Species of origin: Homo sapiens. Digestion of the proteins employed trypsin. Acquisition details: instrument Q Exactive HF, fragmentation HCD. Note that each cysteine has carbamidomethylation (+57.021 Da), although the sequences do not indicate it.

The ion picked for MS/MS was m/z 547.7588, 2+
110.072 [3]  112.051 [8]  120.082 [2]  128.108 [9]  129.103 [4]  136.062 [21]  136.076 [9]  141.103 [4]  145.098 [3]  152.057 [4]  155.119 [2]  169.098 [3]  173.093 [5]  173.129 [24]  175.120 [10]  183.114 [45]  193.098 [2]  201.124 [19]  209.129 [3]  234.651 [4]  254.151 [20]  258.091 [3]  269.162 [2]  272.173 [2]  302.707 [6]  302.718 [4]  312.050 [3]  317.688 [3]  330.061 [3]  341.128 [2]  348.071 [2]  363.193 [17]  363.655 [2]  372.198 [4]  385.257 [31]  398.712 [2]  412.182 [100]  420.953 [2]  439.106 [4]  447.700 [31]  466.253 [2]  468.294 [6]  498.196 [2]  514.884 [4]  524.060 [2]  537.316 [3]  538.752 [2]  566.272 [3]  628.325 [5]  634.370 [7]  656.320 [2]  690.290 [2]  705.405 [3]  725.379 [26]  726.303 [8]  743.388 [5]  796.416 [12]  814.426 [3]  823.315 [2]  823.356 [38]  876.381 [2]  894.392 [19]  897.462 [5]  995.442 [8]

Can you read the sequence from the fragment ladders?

Taking the precursor at m/z 547.7588 with its charge of 2+, we get a neutral mass of 1093.503 Da.

y series (read from the C-terminus; start 19.018, water plus a proton):
y1 175.120: +156.102 = R
y3 385.257: +210.137 = a mass that would fit L/I + P
y4 566.272: +181.015 = T(+79.97)
y5 726.303: +160.031 = C(+57.02)
y6 823.356: +97.053 = P
y7 894.392: +71.036 = A
y8 995.442: +101.050 = T
Step from the last y ion to MH+: 99.07 = V

That gives VTAPCT(+79.97)<gap 210.137>R; these steps do not settle the rest.

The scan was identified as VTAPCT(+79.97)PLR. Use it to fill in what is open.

- PL: calculated 210.137, observed 210.137
The whole peptide comes to 1093.499 Da, against 1093.503 measured.

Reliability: confident
Explained peaks:
  412.182 y6 2+
  183.114 b2-H2O
  823.356 y6
  385.257 y3
  447.700 y7 2+
  725.379 y6-H3PO4
  173.129 a2
  254.151 b3-H2O
  201.124 b2
  894.392 y7
  363.193 y6-H3PO4 2+
  796.416 y7-H3PO4
  175.120 y1
  726.303 y5
  995.442 y8
  468.294 y4-H3PO4
  173.093 internal TA
  897.462 y8-H3PO4
  628.325 y5-H3PO4
  234.651 y4-H3PO4 2+
  439.106 internal PCT(+79.97)
  141.103 internal AP-CO
  169.098 internal AP
  258.091 internal PC
  145.098 internal TA-CO
  566.272 y4
  876.381 y7-H2O
  363.655 y5 2+
  398.712 y7-H3PO4 2+
  538.752 prec-H2O 2+